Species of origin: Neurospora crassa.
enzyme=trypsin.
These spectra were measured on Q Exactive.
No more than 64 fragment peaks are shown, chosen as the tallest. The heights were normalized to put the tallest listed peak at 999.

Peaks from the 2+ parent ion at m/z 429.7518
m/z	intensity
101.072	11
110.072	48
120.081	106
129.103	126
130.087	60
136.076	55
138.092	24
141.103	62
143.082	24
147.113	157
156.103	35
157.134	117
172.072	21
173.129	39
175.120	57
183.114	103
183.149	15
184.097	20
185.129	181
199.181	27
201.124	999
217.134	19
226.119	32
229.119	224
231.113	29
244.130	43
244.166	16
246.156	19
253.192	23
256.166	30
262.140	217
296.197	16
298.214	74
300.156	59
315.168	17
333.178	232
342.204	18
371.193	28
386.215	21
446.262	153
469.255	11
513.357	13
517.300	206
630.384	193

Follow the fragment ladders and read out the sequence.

Neutral precursor mass: 857.489 Da, from m/z 429.7518 at charge 2+.

The y-ion series, read from the C-terminus, with a start of 19.018 (water plus a proton):
y1 147.113: +128.095 = K
y2 262.140: +115.027 = D
y3 333.178: +71.038 = A
y4 446.262: +113.084 = L/I
y5 517.300: +71.038 = A
y6 630.384: +113.084 = L/I
From the last y ion to the intact peptide (MH+): 228.11 = a gap that could be D + L/I, or E + V, or M + P

The b series goes from the N-terminus, and its starting value is a proton (1.007):
b2 229.119: +228.112 = a gap that could be D + L/I, or E + V, or M + P
b3 342.204: +113.085 = L/I

From these steps alone: [228.112 Da]LALADK. L is written for L/I.

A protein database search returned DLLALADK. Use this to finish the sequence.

- DL: calculated 228.111, observed 228.112
The peptide's calculated mass is 857.486 Da.

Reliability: secure
Matched peaks:
147.113,y1
262.140,y2
333.178,y3
446.262,y4
517.300,y5
630.384,y6
229.119,b2
342.204,b3
129.103,y1-H2O
130.087,y1-NH3
244.130,y2-H2O
315.168,y3-H2O
201.124,a2
157.134,internal LA-CO
185.129,internal LA
256.166,internal ALA
298.214,internal LLA
300.156,internal LAD
371.193,internal ALAD